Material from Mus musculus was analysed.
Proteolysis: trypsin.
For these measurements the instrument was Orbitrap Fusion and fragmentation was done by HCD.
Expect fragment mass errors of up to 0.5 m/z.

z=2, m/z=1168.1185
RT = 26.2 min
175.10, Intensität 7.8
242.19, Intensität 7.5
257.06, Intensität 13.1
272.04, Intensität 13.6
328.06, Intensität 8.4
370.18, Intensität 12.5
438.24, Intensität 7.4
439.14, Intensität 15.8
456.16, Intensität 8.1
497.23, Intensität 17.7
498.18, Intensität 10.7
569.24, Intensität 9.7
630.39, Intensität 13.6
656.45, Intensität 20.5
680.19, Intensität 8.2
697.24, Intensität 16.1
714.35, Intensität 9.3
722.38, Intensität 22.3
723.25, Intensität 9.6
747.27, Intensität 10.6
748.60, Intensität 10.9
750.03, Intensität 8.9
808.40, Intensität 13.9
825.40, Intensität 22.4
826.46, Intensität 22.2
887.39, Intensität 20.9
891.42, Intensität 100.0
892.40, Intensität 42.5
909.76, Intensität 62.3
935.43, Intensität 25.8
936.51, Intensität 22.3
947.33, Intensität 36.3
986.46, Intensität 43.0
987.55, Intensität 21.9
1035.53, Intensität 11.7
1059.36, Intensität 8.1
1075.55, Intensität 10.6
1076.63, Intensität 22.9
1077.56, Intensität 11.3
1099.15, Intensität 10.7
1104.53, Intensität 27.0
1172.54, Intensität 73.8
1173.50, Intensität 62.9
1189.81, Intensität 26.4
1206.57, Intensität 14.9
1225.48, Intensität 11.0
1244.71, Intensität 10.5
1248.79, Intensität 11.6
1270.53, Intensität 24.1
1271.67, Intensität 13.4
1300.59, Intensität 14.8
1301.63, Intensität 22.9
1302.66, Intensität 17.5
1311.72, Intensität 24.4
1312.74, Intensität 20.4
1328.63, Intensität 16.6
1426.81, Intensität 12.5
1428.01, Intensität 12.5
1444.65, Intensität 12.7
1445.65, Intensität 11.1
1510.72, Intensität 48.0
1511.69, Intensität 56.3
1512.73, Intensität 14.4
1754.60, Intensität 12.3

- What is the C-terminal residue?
  R, arginine.

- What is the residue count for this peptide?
  Residue count: 20.

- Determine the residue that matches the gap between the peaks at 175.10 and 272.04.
  The separation is 96.94, consistent with proline (P) at residue mass 97.05.

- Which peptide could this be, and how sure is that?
  LQQQAQQPLQPQPQPQPQPR
Estimated confidence: 0.99
Runners-up: none in contention

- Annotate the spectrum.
  175.10 = y1, 272.04 = y2, 497.23 = y4, 722.38 = y6, 947.33 = y8, 1075.55 = y9, 1172.54 = y10, 1300.59 = y11, 1510.72 = y13, 242.19 = b2, 370.18 = b3, 498.18 = b4, 569.24 = b5, 697.24 = b6, 825.40 = b7, 1035.53 = b9, 680.19 = b6-NH3, 808.40 = b7-NH3, 723.25 = y6 isotope, 1173.50 = y10 isotope, 1511.69 = y13 isotope